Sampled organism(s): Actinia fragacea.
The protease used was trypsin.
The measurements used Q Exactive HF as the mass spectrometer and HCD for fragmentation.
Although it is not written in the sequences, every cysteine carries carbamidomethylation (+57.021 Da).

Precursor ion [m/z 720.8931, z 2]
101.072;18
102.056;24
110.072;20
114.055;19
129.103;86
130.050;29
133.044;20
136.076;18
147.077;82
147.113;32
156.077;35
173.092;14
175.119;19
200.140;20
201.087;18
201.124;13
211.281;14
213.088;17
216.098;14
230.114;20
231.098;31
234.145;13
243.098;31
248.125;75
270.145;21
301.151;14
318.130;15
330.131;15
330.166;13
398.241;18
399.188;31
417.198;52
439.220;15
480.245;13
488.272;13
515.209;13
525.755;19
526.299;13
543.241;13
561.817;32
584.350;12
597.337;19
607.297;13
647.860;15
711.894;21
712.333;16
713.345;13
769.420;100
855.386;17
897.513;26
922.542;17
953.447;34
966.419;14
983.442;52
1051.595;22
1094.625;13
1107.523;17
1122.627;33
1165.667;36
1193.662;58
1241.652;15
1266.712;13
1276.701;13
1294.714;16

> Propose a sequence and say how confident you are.
  AKLDRPIQEAATQ [very high, 99%]

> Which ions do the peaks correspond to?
[(101.072, "imm Q"), (102.056, "imm E"), (130.050, "y1-NH3"), (147.077, "y1"), (200.140, "b2"), (230.114, "y2-H2O"), (231.098, "y2-NH3"), (248.125, "y2"), (301.151, "y3-H2O"), (526.299, "b9^2"), (561.817, "b10^2"), (584.350, "b5"), (597.337, "b11^2"), (647.860, "b12^2"), (711.894, "p-H2O^2"), (922.542, "b8"), (1051.595, "b9"), (1122.627, "b10"), (1165.667, "a11"), (1193.662, "b11"), (1241.652, "y11"), (1266.712, "a12"), (1276.701, "b12-H2O"), (1294.714, "b12")]

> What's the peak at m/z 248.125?
m/z 248.125 represents y2, namely the last 2 residues (TQ), charge 1+.

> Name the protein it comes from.
Uncharacterized protein LOC116300603 (LOC116300603, A0A6P8ICM1, Actinia tenebrosa), residues 280 to 292.

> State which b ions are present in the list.
b2, b5, b8, b9, b10, b11 and b12.

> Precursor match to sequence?
The computed m/z is 720.8939; the error is therefore -1.1 ppm.